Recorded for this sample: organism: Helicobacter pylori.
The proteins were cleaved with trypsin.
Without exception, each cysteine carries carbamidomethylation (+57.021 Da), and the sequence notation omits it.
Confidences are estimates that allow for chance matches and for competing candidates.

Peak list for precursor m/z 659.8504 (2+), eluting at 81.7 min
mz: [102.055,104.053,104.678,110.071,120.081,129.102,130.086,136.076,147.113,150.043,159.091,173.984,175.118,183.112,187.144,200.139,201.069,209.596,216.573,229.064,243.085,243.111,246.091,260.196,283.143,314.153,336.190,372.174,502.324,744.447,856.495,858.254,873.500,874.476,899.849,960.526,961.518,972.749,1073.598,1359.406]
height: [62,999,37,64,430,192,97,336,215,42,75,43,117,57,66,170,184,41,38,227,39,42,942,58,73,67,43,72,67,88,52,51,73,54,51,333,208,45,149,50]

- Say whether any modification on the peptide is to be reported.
  Modifications to report: none.

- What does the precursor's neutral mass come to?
  The calculation (m/z − 1.00728) × 2 returns 1317.686 Da.

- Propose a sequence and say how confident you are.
  MNLSEIEELIK
P(correct): 99%
Competing matches: nothing close

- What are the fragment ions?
  - 147.113: y1
- 260.196: y2
- 502.324: y4
- 744.447: y6
- 873.500: y7
- 960.526: y8
- 1073.598: y9
- 246.091: b2
- 129.102: y1-H2O
- 130.086: y1-NH3
- 229.064: b2-NH3
- 372.174: int EIE
- 102.055: E immonium
- 104.053: M immonium

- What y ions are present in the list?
  y1, y2, y4, y6, y7, y8 and y9.

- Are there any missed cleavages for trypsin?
  No site was missed.

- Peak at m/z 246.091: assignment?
  The peak at m/z 246.091 belongs to b2, i.e. the first 2 residues (MN), charge 1+.

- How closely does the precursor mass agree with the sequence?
  The calculated m/z equals 659.8498; accordingly, the error equals +0.9 ppm.